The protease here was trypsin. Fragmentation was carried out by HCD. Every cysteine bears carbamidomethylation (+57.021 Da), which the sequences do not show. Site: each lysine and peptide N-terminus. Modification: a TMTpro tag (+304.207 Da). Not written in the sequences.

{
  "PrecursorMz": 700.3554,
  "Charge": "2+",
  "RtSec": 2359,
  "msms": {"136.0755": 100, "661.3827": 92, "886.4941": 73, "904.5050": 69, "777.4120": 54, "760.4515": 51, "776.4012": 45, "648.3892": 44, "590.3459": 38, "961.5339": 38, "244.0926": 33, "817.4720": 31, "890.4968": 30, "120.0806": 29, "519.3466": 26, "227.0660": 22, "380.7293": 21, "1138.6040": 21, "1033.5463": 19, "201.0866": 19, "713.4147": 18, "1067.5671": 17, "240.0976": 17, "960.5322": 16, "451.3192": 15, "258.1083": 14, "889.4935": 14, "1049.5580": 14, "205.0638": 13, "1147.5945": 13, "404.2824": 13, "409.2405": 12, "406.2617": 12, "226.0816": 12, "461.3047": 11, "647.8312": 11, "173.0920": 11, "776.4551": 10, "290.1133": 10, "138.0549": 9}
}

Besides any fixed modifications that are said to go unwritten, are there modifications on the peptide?
No, none.

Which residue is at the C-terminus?
It is asparagine (N).

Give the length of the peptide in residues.
A total of 11 residues.

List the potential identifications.
GVEAVGSYAEN, probability 98%

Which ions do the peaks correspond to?
136.08 immonium Y | 173.09 internal EA-CO | 201.09 internal EA | 244.09 y2-H2O | 461.30 b2 | 590.35 b3 | 661.38 b4 | 760.45 b5 | 817.47 b6 | 886.49 b7-H2O | 904.51 b7 | 1049.56 b8-H2O | 1067.57 b8 | 1138.60 b9